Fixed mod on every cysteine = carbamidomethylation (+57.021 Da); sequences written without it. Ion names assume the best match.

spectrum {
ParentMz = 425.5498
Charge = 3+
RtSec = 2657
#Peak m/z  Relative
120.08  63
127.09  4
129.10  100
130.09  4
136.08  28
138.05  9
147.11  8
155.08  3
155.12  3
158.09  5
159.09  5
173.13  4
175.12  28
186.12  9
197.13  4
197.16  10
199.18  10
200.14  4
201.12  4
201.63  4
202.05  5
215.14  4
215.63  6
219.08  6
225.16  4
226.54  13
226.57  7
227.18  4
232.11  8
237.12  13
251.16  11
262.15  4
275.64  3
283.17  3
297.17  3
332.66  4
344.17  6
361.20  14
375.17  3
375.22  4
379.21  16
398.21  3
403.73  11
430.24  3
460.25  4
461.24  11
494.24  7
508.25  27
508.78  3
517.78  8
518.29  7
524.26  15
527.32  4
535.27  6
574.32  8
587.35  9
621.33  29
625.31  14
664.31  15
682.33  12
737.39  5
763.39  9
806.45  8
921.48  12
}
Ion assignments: 175.12 y(1); 361.20 y(2); 524.26 y(3); 625.31 y(4); 682.33 y(5); 494.24 b(4); 158.09 y(1)-NH3; 344.17 y(2)-NH3; 664.31 y(5)-H2O; 332.66 y(5)-H2O++; 763.39 y(6)-H2O; 430.24 b(4)-CH4SO; 375.17 AM[+15.9949]VG internal; 120.08 F immonium; 136.08 Y immonium; 159.09 W immonium
Best candidate: FKAM[+15.9949]VGTYWR
Est. probability: 99%
Modified residues: oxidation on M4
Chemical formula: C60H87N15O14S
Monoisotopic mass: 1273.6278 Da
Precursor error: -0.2 ppm
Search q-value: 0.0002
Species: Fervidobacterium pennivorans
Measured neutral mass: 1273.628 Da
Residues the ladder does not order: F1-M4
Probable co-eluting peptide: KLLDGKLEGFR (3+, m/z 425.92): 379.21 y(3); 508.25 y(4); 527.32 b(5); 621.33 y(5); 806.45 y(7); 921.48 y(8)

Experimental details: The sample was obtained from Fervidobacterium pennivorans DSM 9078. The sample: strain: DSM 9078; genome: CP003260. The protease here was trypsin. Instrument | Orbitrap Exploris 480.